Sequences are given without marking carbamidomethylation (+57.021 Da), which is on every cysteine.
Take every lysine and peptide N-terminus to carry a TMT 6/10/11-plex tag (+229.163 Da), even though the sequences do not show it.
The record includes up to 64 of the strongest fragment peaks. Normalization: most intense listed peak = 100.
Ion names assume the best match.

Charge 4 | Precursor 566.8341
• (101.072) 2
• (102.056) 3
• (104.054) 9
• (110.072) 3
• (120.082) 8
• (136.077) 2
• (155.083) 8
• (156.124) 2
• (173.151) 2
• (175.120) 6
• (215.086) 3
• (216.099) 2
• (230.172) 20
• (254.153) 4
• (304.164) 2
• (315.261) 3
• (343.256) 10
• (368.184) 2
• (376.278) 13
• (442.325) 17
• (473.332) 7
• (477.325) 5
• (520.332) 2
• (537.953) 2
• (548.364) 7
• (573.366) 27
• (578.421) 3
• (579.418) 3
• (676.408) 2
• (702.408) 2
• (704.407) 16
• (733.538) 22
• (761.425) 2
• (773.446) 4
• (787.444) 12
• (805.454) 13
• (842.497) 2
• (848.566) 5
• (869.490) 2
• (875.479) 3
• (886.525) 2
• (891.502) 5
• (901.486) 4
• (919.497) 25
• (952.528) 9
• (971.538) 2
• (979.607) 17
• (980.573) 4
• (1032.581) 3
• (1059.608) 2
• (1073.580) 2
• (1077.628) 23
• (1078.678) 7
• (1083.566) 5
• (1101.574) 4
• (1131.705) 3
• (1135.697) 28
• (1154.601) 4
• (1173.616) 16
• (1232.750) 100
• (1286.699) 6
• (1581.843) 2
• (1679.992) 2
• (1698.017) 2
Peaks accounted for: 376.278 [y1 +K]; 733.538 [y2 +K]; 848.566 [y3 +D]; 979.607 [y4 +M]; 1078.678 [y5 +V]; 1135.697 [y6 +G]; 1232.750 [y7 +P]; 343.256 [b1 +L]; 442.325 [b2 +V]; 573.366 [b3 +M]; 704.407 [b4 +M]; 805.454 [b5 +T]; 919.497 [b6 +N]; 1032.581 [b7 +I]; 787.444 [b5-H2O]; 901.486 [b6-H2O]; 315.261 [a1]; 676.408 [a4]; 891.502 [a6]; 155.083 [int(PG)]; 216.099 [int(TN)]; 254.153 [int(PGV)]; 104.054 [imm(M)]; 230.172 [cleaved tag]
ID: LVMMTNIPGVMDKK
Est. probability: 0.99
Formula: C92[13C]12H181N20[15N]3O25S3; Precursor error: -0.1 ppm; Cleavages seen: 13 of 13; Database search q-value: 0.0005; Observed mass: 2263.307 Da; Residues the ladder does not order: none

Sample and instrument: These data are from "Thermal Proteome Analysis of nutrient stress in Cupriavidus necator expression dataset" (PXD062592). Species sampled: Cupriavidus necator H16. Sample details: strain: H16; material: cells. For digestion, trypsin was used. Spectra were acquired on Q Exactive. Multiply charged fragments may be listed at their singly charged m/z, since the data were charge-deconvoluted.